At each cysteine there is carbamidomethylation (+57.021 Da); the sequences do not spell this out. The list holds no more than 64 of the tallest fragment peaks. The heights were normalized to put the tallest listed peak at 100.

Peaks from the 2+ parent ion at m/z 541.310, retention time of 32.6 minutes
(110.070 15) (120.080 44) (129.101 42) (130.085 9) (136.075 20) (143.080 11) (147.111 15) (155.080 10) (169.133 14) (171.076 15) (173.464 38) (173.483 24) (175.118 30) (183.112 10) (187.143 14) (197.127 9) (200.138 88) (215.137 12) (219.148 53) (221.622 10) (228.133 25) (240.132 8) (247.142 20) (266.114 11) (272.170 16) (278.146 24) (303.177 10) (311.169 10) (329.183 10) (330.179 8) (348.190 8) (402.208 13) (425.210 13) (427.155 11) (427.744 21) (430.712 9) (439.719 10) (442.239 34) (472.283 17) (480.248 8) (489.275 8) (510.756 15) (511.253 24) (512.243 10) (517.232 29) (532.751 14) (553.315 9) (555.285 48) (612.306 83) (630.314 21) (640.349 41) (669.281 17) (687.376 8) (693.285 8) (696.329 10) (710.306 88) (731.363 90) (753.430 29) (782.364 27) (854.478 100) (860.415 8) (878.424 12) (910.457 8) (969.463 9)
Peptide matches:
1. NITLSHQLR (99%)
Chemical formula: C46H80N16O14
Theoretical neutral mass: 1080.6040 Da
Bond coverage: 5 of 8
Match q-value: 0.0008
Measured neutral mass: 1080.605 Da
Explained peaks:
(110.070 15) [immonium H] (120.080 44) [n/a] (129.101 42) [n/a] (130.085 9) [n/a] (136.075 20) [n/a] (143.080 11) [n/a] (147.111 15) [n/a] (155.080 10) [n/a] (169.133 14) [n/a] (171.076 15) [n/a] (173.464 38) [n/a] (173.483 24) [n/a] (175.118 30) [y1] (183.112 10) [n/a] (187.143 14) [n/a] (197.127 9) [n/a] (200.138 88) [a2] (215.137 12) [n/a] (219.148 53) [n/a] (221.622 10) [n/a] (228.133 25) [b2] (240.132 8) [n/a] (247.142 20) [n/a] (266.114 11) [n/a] (272.170 16) [n/a] (278.146 24) [n/a] (303.177 10) [n/a] (311.169 10) [b3-H2O] (329.183 10) [b3] (330.179 8) [n/a] (348.190 8) [n/a] (402.208 13) [n/a] (425.210 13) [n/a] (427.155 11) [n/a] (427.744 21) [y7++] (430.712 9) [n/a] (439.719 10) [n/a] (442.239 34) [n/a] (472.283 17) [n/a] (480.248 8) [n/a] (489.275 8) [n/a] (510.756 15) [n/a] (511.253 24) [n/a] (512.243 10) [n/a] (517.232 29) [n/a] (532.751 14) [n/a] (553.315 9) [y4] (555.285 48) [n/a] (612.306 83) [n/a] (630.314 21) [n/a] (640.349 41) [y5] (669.281 17) [n/a] (687.376 8) [n/a] (693.285 8) [n/a] (696.329 10) [n/a] (710.306 88) [n/a] (731.363 90) [n/a] (753.430 29) [y6] (782.364 27) [n/a] (854.478 100) [y7] (860.415 8) [n/a] (878.424 12) [n/a] (910.457 8) [n/a] (969.463 9) [n/a]

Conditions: The biological source of the sample is Labeo rohita. Sample details: material: intestine tissue; treatment: vehicle (PBS injection); time: 48 hours post infection. The protein sample was treated with trypsin for digestion. The instrument in this experiment was Orbitrap Fusion; ions were fragmented by HCD.